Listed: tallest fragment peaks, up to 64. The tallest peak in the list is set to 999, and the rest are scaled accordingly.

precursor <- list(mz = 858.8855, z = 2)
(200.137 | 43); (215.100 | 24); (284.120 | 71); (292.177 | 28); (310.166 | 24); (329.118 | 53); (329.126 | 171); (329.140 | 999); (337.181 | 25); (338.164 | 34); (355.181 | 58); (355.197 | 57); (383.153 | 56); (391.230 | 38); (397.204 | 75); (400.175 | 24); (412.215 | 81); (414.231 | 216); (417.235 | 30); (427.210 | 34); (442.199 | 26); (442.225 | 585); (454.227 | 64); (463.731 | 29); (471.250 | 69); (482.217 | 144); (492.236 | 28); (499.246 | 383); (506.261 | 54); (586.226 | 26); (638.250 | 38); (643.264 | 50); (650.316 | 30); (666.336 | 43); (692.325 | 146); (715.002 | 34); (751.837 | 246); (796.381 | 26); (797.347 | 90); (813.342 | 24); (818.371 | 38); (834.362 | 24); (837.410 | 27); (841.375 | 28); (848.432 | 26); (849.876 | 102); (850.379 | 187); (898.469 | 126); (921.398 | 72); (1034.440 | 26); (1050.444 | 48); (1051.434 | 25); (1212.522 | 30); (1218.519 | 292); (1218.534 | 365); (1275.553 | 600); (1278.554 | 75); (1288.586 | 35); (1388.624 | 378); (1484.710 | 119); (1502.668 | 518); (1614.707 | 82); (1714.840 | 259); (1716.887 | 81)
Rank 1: DVNIGPAENDGEDLMK
ID confidence: 0.99
Competing matches: -
Formula: C70H113N19O29S
Monoisotopic mass: 1715.7672 Da
Precursor mass error: -6.3 ppm
Intensity explained: 67%
Backbone bonds with an ion: 9 of 15
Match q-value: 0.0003
Order not shown by the fragments: D1-V2, P6-A7, N9-D10, G11-E12, L14-K16
Ion assignments:
215.100  b2
329.140  b3
391.230  y3
414.231  a4
442.225  b4
471.250  a5
482.217  b5-NH3
499.246  b5
506.261  y4
650.316  b7-NH3
692.325  y6
751.837  y14++
796.381  b8
849.876  precursor-H2O++
850.379  precursor-NH3++
921.398  y8
1050.444  y9
1218.534  y11
1275.553  y12
1388.624  y13
1502.668  y14

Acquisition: Proteolysis was carried out with trypsin.